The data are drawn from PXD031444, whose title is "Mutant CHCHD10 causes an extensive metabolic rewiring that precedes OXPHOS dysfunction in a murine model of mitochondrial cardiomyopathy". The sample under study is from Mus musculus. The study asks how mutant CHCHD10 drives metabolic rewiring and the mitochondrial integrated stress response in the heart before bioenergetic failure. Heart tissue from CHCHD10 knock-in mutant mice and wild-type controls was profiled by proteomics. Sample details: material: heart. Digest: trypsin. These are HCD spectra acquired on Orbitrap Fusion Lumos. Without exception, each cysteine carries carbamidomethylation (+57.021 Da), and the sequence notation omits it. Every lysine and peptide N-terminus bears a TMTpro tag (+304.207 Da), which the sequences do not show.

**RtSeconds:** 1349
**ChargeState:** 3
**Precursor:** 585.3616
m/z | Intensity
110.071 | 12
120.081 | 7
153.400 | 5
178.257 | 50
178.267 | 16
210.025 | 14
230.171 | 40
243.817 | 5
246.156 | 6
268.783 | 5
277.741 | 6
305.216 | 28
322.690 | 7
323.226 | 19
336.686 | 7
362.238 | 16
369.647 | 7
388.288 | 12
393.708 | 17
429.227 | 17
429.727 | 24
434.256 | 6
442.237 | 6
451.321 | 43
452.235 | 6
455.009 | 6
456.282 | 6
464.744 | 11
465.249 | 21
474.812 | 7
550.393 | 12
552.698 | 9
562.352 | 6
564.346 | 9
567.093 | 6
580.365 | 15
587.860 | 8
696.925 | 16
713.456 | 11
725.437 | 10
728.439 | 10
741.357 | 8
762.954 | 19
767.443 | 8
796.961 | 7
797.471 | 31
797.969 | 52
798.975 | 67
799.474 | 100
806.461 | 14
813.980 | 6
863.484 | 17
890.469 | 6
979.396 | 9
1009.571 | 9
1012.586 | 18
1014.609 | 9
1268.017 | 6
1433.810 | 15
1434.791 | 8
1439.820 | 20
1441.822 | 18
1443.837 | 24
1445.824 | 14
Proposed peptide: GPKGPEEK (probable)
Mods: only the fixed ones | Theoretical neutral mass: 1753.0556 Da | Matched intensity: 17% | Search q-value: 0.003 | Residues the ladder does not order: P2-K3, P5-E6
Fragment assignments: 451.321 y1 | 580.365 y2 | 806.461 y4 | 863.484 y5 | 696.925 y7^2 | 362.238 b1 | 474.812 b4^2 | 587.860 b6^2 | 562.352 y2-H2O | 305.216 tag ion